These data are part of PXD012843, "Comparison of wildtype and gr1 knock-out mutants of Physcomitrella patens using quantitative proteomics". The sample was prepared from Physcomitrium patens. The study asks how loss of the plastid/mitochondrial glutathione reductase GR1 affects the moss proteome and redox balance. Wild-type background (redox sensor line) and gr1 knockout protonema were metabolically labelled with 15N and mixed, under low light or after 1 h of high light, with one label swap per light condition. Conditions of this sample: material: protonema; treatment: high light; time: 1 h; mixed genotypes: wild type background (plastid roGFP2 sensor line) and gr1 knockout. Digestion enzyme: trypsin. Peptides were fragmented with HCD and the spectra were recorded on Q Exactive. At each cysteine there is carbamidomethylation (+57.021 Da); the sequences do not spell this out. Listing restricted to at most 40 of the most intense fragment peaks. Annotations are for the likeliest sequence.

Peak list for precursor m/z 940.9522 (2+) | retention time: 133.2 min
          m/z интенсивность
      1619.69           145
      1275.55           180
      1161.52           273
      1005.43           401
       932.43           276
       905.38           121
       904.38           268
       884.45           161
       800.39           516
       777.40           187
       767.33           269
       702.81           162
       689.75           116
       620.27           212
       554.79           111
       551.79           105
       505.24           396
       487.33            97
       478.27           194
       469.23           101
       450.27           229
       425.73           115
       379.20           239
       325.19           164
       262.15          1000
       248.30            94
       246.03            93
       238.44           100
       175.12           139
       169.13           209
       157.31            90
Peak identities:
175.12 → y1
262.15 → y2
505.24 → y5
620.27 → y6
767.33 → y7
904.38 → y8
1005.43 → y9
1161.52 → y11
1275.55 → y12
800.39 → y15(2+)
379.20 → b4
478.27 → b5
777.40 → b8
450.27 → a5
932.43 → precursor-17(2+)
325.19 → PVQ internal
Rank 1: [Gln->pyro-Glu]-QGLPVQNGVTHFDAGDSR, 0.99
PTMs: cyclisation to pyroglutamate on the N-terminus
Chemical formula: C80H121N25O28
Monoisotopic mass: 1879.8813 Da
Cleavages seen: 13 of 17